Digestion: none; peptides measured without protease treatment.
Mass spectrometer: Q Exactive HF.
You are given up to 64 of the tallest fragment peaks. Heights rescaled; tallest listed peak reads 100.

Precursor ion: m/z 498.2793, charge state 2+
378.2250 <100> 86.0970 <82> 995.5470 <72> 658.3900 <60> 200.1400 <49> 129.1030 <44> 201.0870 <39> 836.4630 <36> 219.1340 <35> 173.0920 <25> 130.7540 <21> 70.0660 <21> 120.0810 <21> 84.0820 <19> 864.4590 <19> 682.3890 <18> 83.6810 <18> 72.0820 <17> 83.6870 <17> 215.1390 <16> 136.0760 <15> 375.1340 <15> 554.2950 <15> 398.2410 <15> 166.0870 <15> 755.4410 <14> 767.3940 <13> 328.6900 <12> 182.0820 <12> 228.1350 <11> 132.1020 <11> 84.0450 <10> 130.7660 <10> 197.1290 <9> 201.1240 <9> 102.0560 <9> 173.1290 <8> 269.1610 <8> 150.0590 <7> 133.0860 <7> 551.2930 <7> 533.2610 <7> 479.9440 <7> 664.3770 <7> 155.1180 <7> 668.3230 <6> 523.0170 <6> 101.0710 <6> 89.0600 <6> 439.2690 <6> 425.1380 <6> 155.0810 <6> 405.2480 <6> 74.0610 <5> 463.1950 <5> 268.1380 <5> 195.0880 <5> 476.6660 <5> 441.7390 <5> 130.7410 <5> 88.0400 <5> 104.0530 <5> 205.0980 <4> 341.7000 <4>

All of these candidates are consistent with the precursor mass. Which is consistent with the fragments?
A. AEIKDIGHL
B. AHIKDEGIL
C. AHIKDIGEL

A - AEIKDIGHL.

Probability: 99%
Labelled peaks: 132.10 = y1; 269.16 = y2; 439.27 = y4; 554.30 = y5; 682.39 = y6; 341.70 = y6^2; 398.24 = y7^2; 201.09 = b2; 864.46 = b8; 664.38 = y6-H2O; 173.09 = a2; 836.46 = a8; 995.55 = prec; 84.05 = imm E-H2O; 84.08 = imm K-NH3; 86.10 = imm L/I; 88.04 = imm D; 102.06 = imm E